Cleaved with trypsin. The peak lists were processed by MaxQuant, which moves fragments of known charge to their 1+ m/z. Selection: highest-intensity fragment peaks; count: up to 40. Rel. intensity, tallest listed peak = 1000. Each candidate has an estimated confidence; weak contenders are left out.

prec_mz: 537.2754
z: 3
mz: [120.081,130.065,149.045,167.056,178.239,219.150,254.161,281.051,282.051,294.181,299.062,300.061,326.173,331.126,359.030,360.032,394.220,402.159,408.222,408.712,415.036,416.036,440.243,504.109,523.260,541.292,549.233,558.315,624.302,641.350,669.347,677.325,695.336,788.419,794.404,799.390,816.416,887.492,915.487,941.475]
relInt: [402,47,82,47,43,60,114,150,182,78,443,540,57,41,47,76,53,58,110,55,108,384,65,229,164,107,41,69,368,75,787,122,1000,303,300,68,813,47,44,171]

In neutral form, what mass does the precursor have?
The calculation (m/z − 1.00728) × 3 returns 1608.804 Da.

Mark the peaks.
294.181 → y2
408.222 → y3
523.260 → y4
624.302 → y5
695.336 → y6
794.404 → y7
941.475 → y8
254.161 → b2
440.243 → b3
541.292 → b4
669.347 → b5
816.416 → b6
408.712 → b6^2+
915.487 → b7
677.325 → y6-H2O
326.173 → b5-H2O^2+
799.390 → b6-NH3
641.350 → a5
788.419 → a6
887.492 → a7
331.126 → internal-TDN
402.159 → internal-ATDN
120.081 → imm F

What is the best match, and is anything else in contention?
RPWTQFVATDNFK, probability 99%

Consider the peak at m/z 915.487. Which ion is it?
m/z 915.487: b7, the first 7 residues (RPWTQFV), charge 1+.

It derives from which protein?
PRA1 family protein (SFRICE_004418, A0A2H1VMU1, Spodoptera frugiperda), residues 53 to 65; number of other genes with the same peptide: 3.

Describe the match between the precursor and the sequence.
The computed m/z is 537.2756; the error is therefore -0.3 ppm.

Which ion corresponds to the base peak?
The ion y6 accounts for m/z 695.336: the last 6 residues (ATDNFK), charge 1+.